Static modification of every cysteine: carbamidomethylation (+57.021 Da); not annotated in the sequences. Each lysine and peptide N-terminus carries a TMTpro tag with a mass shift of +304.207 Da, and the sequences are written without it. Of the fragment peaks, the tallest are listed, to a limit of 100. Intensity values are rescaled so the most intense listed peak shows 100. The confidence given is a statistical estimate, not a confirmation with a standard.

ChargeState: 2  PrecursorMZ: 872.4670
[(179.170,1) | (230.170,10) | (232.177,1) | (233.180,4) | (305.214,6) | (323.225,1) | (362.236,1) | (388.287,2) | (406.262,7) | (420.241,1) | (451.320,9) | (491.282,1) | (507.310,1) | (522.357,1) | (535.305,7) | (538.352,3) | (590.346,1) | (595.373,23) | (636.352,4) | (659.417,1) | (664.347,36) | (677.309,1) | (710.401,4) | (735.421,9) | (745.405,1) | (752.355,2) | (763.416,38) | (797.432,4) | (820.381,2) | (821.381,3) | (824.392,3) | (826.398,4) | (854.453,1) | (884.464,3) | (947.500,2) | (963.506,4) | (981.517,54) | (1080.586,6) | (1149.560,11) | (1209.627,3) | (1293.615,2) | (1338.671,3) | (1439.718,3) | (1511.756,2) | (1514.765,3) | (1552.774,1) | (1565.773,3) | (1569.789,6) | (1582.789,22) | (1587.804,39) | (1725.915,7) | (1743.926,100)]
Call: TEEVPSSDGSK [99%]
Modified residues: only the fixed ones | Calculated monoisotopic mass: 1742.9184 Da | Precursor mass error: +0.6 ppm | Backbone bonds with an ion: 10 of 10 | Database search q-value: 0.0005 | Organism: Python bivittatus
Peak labels: 305.21: tag ion, 406.26: b(1), 451.32: y(1), 507.31: a(2), 535.31: b(2), 538.35: y(2), 595.37: y(3), 636.35: a(3), 664.35: b(3), 710.40: y(4), 735.42: a(4), 745.41: b(4)-H2O, 763.42: b(4), 797.43: y(5), 884.46: y(6), 947.50: b(6), 963.51: y(7)-H2O, 981.52: y(7), 1080.59: y(8), 1149.56: b(8), 1209.63: y(9), 1293.62: b(10), 1338.67: y(10), 1743.93: p

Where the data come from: The sample was prepared from Python bivittatus. Conditions of this sample: material: heart ventricle tissue; mixed: pooled feeding timepoints (TMT multiplex). The digest was prepared with trypsin. MS used: Q Exactive HF-X. Multiply charged fragments may be listed at their singly charged m/z, since the data were charge-deconvoluted.